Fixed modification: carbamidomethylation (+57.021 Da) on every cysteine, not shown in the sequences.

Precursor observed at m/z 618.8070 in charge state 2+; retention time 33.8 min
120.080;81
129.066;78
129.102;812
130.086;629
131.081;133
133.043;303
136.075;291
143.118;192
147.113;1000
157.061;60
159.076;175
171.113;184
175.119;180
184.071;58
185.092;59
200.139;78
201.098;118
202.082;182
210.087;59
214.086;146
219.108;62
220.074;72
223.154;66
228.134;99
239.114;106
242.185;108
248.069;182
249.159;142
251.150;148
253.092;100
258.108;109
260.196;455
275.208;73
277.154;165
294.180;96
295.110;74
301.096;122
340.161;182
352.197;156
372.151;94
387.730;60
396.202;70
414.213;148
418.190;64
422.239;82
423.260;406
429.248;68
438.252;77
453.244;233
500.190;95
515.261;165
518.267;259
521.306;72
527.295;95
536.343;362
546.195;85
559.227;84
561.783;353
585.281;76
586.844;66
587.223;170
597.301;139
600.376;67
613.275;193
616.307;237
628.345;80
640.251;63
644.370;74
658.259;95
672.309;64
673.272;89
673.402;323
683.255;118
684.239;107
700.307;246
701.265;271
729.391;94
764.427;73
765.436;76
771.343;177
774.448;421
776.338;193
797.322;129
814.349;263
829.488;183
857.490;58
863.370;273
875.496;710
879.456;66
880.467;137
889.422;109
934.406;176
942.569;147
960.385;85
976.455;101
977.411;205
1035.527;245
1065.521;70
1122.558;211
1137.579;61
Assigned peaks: 147.113: y1+ +K, 260.196: y2+ +I, 423.260: y3+ +Y, 536.343: y4+ +L, 673.402: y5+ +H, 774.448: y6+ +T, 387.730: y6++, 875.496: y7+ +T, 438.252: y7++, 1035.527: y8+ +C, 518.267: y8++, 1122.558: y9+ +S, 561.783: y9++, 202.082: b2+ +[Carbamyl]-AS, 701.265: b6+, 814.349: b7+ +L, 977.411: b8+ +Y, 129.102: y1-H2O+, 130.086: y1-NH3+, 242.185: y2-H2O+, 857.490: y7-H2O+, 429.248: y7-H2O++, 184.071: b2-H2O+, 546.195: b5-H2O+, 683.255: b6-H2O+, 673.272: a6+, 220.074: int(SC-CO), 223.154: int(HL-CO), 239.114: int(TH), 248.069: int(SC), 249.159: int(LY-CO), 251.150: int(HL), 277.154: int(LY), 340.161: int(TTH), 352.197: int(THL), 414.213: int(HLY), 453.244: int(TTHL), 500.190: int(CTTH), 515.261: int(THLY), 527.295: int(HLYI), 133.043: C(cam) immonium, 136.075: Y immonium
ID: [Carbamyl]-ASCTTHLYIK - 99%
Mods: carbamylation on the N-terminus
Formula: C53H85N15O17S
Theoretical neutral mass: 1235.5969 Da
Precursor mass error: +2.1 ppm
Cleavages seen: 9 of 9
Protein match: Titin (TTN, Q8WZ42)
Taxon: Homo sapiens
Measured neutral mass: 1235.599 Da

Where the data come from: The origin of the sample is Homo sapiens. The sample: clinical group: histologically normal; time: fetal; material: heart; extract: basic reversed-phase peptide fractionation; method: basic reversed-phase fractionation, LTQ Orbitrap Elite; fraction: 23. Proteins were subjected to digestion with trypsin. Fragmentation method: HCD.